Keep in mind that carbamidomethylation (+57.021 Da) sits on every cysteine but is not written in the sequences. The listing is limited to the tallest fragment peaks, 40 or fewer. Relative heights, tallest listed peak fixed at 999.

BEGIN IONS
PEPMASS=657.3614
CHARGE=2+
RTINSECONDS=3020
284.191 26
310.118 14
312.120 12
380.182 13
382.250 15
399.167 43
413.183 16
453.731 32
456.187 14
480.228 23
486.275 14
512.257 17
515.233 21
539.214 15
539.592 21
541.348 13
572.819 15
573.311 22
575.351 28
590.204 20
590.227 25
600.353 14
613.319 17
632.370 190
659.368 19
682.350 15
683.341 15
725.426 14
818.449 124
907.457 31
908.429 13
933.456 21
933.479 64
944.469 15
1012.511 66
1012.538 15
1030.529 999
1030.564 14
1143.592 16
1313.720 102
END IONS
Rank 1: LGLPDWGTLSVR
Confidence: probable
Modified residues: none
Formula: C60H96N16O17
Calculated mass: 1312.7139 Da
Precursor error: -4.3 ppm
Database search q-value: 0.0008
Protein's organism: Caulobacter vibrioides
Peptide ends: one end was not made by the enzyme
Order not fixed by the main ion series: L1-L3, T8-R12
Interpreted peaks:
internal-PDW: 399.167
internal-PDWG: 456.187
y5: 575.351
y6: 632.370
b6: 682.350
y7: 818.449
y8: 933.479
y9-H2O: 1012.511
y9: 1030.529
p: 1313.720

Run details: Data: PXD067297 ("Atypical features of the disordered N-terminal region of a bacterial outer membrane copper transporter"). Sample species: Caulobacter vibrioides NA1000. The digestion used trypsin. MS/MS acquired on timsTOF Pro.